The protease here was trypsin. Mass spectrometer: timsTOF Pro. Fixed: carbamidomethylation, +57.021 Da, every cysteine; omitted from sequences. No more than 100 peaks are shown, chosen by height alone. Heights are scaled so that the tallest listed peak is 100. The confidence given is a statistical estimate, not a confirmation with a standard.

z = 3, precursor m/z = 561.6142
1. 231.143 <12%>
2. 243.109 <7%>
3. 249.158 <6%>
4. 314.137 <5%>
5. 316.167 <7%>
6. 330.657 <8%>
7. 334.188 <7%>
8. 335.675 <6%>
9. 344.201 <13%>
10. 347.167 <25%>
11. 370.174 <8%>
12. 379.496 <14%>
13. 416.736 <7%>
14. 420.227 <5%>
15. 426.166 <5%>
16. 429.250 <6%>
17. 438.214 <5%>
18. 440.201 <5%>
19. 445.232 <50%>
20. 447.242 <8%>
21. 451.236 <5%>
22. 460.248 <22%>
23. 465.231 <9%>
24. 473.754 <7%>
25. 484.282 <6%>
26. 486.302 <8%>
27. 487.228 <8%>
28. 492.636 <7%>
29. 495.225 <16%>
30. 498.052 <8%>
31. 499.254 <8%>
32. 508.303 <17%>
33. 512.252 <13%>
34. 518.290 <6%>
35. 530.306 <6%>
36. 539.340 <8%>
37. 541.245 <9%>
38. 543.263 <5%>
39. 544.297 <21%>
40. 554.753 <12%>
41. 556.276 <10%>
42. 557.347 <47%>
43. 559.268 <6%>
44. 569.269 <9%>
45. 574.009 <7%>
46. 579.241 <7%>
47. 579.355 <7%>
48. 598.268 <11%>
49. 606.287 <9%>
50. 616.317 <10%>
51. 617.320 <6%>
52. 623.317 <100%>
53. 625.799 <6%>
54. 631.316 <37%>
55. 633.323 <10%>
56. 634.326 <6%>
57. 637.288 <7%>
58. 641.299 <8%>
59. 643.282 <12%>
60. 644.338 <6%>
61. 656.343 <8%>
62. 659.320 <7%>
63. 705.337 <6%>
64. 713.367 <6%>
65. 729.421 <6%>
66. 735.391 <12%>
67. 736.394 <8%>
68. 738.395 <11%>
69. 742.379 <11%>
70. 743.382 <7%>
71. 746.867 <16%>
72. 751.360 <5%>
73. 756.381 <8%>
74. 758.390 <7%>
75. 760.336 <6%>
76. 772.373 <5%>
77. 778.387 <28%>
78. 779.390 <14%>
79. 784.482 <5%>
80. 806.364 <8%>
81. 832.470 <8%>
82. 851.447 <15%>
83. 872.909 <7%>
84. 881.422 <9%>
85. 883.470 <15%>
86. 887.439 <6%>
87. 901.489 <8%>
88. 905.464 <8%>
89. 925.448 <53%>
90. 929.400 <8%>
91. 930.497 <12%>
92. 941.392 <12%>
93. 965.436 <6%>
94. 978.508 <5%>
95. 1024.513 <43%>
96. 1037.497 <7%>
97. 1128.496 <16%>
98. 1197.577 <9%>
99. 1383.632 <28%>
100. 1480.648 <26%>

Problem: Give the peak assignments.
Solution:
447.242 y3 +YHK
544.297 y4 +P
631.316 y5 +S
316.167 y5 2+
778.387 y6 +F
925.448 y7 +F
1024.513 y8 +V
512.252 b5
659.320 b6 +F
758.390 b7 +V
905.464 b8 +F
746.867 y12-H2O 2+
495.225 b5-NH3
641.299 b6-H2O
887.439 b8-H2O
344.201 internal PFV
779.390 y6 13C

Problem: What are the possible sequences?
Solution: TAQNPFVFFSPYHK 0.98

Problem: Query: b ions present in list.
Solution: b5, b6, b7 and b8.

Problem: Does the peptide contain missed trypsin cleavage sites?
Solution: It has none.

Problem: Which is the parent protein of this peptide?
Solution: TonB-linked outer membrane protein, SusC/RagA family (SAMN05444388_11739, A0A1M5VFT2), residues 971 to 984.